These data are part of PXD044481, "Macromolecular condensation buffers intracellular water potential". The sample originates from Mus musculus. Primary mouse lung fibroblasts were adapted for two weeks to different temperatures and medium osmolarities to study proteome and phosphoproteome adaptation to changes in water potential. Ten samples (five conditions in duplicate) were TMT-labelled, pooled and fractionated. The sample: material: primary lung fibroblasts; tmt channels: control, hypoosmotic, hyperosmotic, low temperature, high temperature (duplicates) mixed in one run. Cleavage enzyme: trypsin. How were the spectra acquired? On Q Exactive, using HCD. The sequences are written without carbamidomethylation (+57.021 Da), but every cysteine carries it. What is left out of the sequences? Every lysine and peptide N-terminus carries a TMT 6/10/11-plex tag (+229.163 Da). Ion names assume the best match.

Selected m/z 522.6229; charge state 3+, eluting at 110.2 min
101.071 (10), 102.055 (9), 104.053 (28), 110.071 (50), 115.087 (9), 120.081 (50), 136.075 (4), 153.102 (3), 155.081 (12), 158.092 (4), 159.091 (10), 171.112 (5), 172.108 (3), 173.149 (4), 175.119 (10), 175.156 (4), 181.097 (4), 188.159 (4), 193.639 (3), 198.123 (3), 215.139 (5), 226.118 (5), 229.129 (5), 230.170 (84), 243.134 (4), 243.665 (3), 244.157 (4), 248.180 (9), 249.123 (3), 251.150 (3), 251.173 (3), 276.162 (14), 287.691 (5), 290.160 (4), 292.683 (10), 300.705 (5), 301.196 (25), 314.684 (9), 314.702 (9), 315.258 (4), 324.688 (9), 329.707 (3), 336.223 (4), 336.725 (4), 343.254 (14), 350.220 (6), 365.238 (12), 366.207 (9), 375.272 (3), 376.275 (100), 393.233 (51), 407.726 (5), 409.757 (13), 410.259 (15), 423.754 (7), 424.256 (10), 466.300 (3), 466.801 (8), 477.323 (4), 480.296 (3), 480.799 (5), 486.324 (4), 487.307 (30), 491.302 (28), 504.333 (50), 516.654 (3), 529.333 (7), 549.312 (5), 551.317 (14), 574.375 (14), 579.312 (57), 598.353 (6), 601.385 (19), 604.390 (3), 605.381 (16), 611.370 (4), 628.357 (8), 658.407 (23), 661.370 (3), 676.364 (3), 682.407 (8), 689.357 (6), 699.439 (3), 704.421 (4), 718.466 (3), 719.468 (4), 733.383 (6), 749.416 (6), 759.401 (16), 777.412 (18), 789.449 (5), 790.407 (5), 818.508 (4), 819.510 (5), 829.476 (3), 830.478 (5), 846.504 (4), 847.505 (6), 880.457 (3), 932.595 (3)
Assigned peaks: Imm-Q 101.071, Imm-M 104.053, Imm-Y 136.075, int. GP 155.081, Imm-W 159.091, int. PQ-CO 198.123, int. PQ 226.118, cleaved tag 230.170, y2-NH3++ 244.157, y3-NH3++ 292.683, y3++ 301.196, y4++ 329.707, a1+ 365.238, y1+ 376.275, b1+ 393.233, y2-H2O+ 486.324, y2-NH3+ 487.307, y2+ 504.333, a2+ 551.317, b2+ 579.312, y3+ 601.385, y4+ 658.407, b3+ 676.364, a4+ 749.416, b4-H2O+ 759.401, b4+ 777.412, y5+ 789.449
Best match: YWPTMGPQK
Posterior probability: 0.99
Modified residues: only the fixed ones | Chemical formula: C68[13C]8H114N14[15N]2O17S | Backbone bonds with an ion: 8 of 8 | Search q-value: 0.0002 | Stretches of unproven order: none